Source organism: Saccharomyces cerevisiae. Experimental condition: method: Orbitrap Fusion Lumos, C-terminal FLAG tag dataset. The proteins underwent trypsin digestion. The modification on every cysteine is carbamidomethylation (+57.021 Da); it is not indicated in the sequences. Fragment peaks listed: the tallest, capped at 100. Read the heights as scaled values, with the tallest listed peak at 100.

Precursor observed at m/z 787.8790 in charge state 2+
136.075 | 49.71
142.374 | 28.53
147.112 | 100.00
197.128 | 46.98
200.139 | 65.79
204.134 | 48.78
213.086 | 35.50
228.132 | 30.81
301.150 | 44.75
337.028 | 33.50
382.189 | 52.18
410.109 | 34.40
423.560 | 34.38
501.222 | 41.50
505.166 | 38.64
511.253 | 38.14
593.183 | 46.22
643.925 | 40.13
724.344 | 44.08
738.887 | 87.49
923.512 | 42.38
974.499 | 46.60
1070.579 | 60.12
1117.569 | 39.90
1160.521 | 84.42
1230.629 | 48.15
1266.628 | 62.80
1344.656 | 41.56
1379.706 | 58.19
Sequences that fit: {"(ac)-STNCFSGYKDLIK": "90%"}
Modified residues: acetylation on the N-terminus | Chemical formula: C69H107N17O23S | Cleavages seen: 5 of 12 | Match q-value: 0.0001 | Source protein: tRNA (adenine(58)-N(1))-methyltransferase catalytic subunit TRM61 (GCD14, P46959) | Protein's organism: Saccharomyces cerevisiae | Neutral mass: 1573.743 Da | Residues whose order the peaks leave open: S1-T2, S6-I12
Peak identities: 147.112 [y1 +K], 923.512 [y8], 1070.579 [y9 +F], 1230.629 [y10 +C], 1344.656 [y11 +N], 505.166 [b4], 213.086 [b2-H2O], 136.075 [imm Y]